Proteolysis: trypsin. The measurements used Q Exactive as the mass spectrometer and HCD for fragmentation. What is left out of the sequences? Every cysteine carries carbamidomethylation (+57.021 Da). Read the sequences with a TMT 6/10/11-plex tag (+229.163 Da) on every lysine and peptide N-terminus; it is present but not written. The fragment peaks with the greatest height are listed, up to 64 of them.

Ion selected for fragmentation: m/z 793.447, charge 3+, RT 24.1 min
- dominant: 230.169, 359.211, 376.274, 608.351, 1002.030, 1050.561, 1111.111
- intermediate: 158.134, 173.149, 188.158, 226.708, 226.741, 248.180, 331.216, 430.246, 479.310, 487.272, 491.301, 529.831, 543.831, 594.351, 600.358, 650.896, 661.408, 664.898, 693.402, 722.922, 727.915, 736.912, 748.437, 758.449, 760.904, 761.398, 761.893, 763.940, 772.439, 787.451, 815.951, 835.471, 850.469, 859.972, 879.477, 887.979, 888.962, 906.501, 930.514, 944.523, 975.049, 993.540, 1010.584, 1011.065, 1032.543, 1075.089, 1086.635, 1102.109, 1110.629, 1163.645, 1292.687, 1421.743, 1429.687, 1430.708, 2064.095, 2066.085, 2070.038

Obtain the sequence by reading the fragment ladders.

The neutral mass of the precursor (m/z 793.447, 3+) is 2377.319 Da.

y ions, from the C-terminus, starting at water plus a proton (19.018):
y1 376.274: +357.256 = K(+229.16)
y2 491.301: +115.027 = D
y4 661.408: +170.107 = a gap consistent with A + V, or G + L/I
y5 748.437: +87.029 = S
y6 835.471: +87.034 = S
y7 906.501: +71.030 = A
y8 993.540: +87.039 = S
y9 1050.561: +57.021 = G
y10 1163.645: +113.084 = L/I
y11 1292.687: +129.042 = E
y12 1421.743: +129.056 = E
What remains between the final y ion and the whole peptide (MH+)? 956.58 = an unread stretch

From the N-terminus, the b series, with one proton (1.007) as its origin:
b1 359.211: +358.204 = E with the terminal +229.16
b2 430.246: +71.035 = A
b3 487.272: +57.026 = G
b4 600.358: +113.086 = L/I

Across the two ladders, b 600.358 to the complement of y 1421.743: 357.23 = K(+229.16)

What the steps support is EAGLKEELGSASS{170.107}DK; they leave the rest open. Mass does not tell L from I, so L stands for either.

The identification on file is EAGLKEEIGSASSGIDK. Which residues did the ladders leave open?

- GI: calculated 170.106, observed 170.107
Total: 2377.331 Da calculated, 2377.319 Da from the precursor.

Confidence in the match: confident
Explained peaks: {"230.169": "whole tag", "376.274": "y1", "608.351": "b7^2", "1050.561": "y9", "1002.030": "b16^2", "359.211": "b1", "835.471": "y6", "491.301": "y2", "736.912": "b10^2", "664.898": "b8^2", "543.831": "b6^2", "693.402": "b9^2", "772.439": "b11^2", "748.437": "y5", "661.408": "y4", "815.951": "b12^2", "887.979": "b14^2", "787.451": "prec-H2O^3", "906.501": "y7", "1010.584": "y16^2", "1163.645": "y10", "430.246": "b2", "993.540": "y8", "479.310": "b5^2", "600.358": "b4", "975.049": "y15^2", "1421.743": "y12", "487.272": "b3", "850.469": "b13-H2O^2", "1032.543": "y9-H2O", "727.915": "b10-H2O^2", "944.523": "b15^2", "1086.635": "b6", "1292.687": "y11", "879.477": "b14-NH3^2"}